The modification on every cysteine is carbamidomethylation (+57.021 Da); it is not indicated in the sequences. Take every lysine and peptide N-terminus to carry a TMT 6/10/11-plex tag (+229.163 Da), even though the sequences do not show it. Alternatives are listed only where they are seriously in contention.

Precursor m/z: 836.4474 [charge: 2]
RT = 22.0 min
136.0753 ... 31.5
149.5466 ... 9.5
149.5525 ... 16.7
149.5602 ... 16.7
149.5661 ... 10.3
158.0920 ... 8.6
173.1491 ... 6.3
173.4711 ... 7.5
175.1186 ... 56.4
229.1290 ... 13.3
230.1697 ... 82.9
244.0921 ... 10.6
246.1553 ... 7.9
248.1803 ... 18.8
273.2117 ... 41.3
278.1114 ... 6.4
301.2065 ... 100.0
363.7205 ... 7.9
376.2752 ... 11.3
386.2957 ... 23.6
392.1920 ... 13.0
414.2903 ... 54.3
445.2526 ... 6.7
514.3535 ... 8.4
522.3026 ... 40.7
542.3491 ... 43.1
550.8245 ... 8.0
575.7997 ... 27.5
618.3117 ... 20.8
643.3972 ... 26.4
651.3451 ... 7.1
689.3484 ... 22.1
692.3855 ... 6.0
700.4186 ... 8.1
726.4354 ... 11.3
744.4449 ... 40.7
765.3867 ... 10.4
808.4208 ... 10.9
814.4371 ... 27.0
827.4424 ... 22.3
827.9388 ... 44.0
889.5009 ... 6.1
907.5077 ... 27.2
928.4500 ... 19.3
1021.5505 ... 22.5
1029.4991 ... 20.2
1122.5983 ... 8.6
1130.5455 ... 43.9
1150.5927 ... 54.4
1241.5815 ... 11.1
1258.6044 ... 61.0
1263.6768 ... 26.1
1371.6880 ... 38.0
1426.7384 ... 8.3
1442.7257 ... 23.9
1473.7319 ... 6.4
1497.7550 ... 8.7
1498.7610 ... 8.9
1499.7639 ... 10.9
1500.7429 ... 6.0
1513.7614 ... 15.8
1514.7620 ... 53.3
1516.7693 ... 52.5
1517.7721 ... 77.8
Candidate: AIQTTYNELYAR
Conf.: 99%
PTMs: only the fixed ones; Chemical formula: C72[13C]4H119N18[15N]O23; Mass error: -1.7 ppm; Explained intensity: 67%; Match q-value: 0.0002; Protein: Glutathione synthetase (CTHT_0023990, G0S540); Location: 74-85; Organism: Chaetomium thermophilum; Observed mass: 1670.880 Da; Residues whose order the peaks leave open: none
Peak identities: imm(Y) (136.0753); y1-17 (158.0920); y1 (175.1186); y2-17 (229.1290); whole tag (230.1697); internal NE (244.0921); y2 (246.1553); a1 (273.2117); internal YN (278.1114); b1 (301.2065); a2 (386.2957); y3-17 (392.1920); b2 (414.2903); a3 (514.3535); y4 (522.3026); b3 (542.3491); b4 (643.3972); y5 (651.3451); b5-18 (726.4354); b5 (744.4449); y6 (765.3867); precursor-18^2 (827.4424); precursor-17^2 (827.9388); b6-18 (889.5009); b6 (907.5077); y7 (928.4500); b7 (1021.5505); y8 (1029.4991); a8 (1122.5983); y9 (1130.5455); b8 (1150.5927); y10-17 (1241.5815); y10 (1258.6044); b9 (1263.6768); y11 (1371.6880); b10 (1426.7384)

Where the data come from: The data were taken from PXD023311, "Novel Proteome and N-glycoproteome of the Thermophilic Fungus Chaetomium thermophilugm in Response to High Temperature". The sample comes from Thermochaetoides thermophila. Recorded for this sample: strain: CGMCC 3.17990; material: mycelium; medium: CCM medium; time: 3 days growth; temperature: 30, 50 and 55 °C mixed in one TMT set; fraction: 9. Digestion was done with trypsin. Note that the data were acquired on Q Exactive Plus with HCD fragmentation.